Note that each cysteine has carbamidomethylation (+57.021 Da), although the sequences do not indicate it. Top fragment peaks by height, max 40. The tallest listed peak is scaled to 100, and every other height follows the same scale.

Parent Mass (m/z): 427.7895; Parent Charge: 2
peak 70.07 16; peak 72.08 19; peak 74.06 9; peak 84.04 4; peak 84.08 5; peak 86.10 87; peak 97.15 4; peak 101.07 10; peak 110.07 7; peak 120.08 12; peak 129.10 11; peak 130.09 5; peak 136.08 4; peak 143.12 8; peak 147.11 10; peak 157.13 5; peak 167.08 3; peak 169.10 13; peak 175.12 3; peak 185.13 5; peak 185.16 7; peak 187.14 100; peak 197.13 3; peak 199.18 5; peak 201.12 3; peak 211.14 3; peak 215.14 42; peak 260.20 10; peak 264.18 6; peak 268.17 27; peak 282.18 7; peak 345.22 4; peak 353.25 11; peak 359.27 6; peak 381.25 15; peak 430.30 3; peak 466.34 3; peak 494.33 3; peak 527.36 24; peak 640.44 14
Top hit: TLLPAVIK (0.99)
Mods: none
Formula: C41H75N9O10
Calculated monoisotopic mass: 853.5637 Da
Explained intensity: 81%
Bonds covered: 6 of 7
Protein's organism: Mus musculus
Measured neutral mass: 853.564 Da
Order not fixed by the main ion series: T1-L2
Marked peaks: 70.07 [immonium P], 72.08 [immonium V], 74.06 [a1+], 84.08 [immonium K-NH3], 86.10 [immonium L/I], 129.10 [y1-H2O+], 130.09 [y1-NH3+], 147.11 [y1+], 169.10 [internal PA], 187.14 [a2+], 197.13 [b2-H2O+], 211.14 [internal LP], 215.14 [b2+], 260.20 [y2+], 264.18 [y5++], 268.17 [internal PAV], 282.18 [internal LPA], 359.27 [y3+], 381.25 [internal LPAV], 430.30 [y4+], 527.36 [y5+], 640.44 [y6+]

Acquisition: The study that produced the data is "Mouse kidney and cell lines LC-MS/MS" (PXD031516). Species of origin: Mus musculus. Sample conditions: genotype: wild type. Digestion protease: trypsin. Fragment ions were generated by HCD.